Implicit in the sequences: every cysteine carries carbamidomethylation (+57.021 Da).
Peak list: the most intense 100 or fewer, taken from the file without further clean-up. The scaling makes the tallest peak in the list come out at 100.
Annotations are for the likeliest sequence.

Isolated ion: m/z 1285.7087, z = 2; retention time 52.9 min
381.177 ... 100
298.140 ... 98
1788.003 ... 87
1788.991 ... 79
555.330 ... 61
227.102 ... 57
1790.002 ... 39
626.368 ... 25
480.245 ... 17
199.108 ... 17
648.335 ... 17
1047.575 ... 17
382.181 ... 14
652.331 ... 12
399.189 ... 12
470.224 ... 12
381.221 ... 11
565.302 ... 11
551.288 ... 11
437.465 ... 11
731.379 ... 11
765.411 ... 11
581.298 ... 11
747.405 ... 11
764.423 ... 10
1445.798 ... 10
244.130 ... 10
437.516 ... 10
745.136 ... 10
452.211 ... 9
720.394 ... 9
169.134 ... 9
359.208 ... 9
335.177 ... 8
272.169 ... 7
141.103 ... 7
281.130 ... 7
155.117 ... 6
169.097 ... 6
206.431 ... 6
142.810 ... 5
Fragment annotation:
298.140: b(3)
1788.003: y(17)
555.330: y(5)
227.102: int(PE)
626.368: y(6)
199.108: int(PE-CO)
1047.575: y(10)
652.331: b(7)-H2O
399.189: int(PEAT)
470.224: b(5)
551.288: b(6)-H2O
765.411: b(8)-H2O
452.211: b(5)-H2O
359.208: y(3)
272.169: y(2)
141.103: a(2)
169.097: b(2)
Best candidate: APEATVTLPVFIGNIAVNHAPVSPR
P(correct): 90%
PTMs: none | Theoretical neutral mass: 2569.4017 Da | Precursor error: +0.5 ppm | Cleavages seen: 9 of 24 | Source protein: Arrestin domain-containing protein 1 (ARRDC1, Q8N5I2) | Observed mass: 2569.403 Da | Order not fixed by the main ion series: A1-P2, A4-T5, V6-L8, P9-I15, A16-H19, P21-V22, P24-R25

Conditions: The biological material was derived from Homo sapiens. The digest was prepared with trypsin. The spectra were recorded with HCD fragmentation.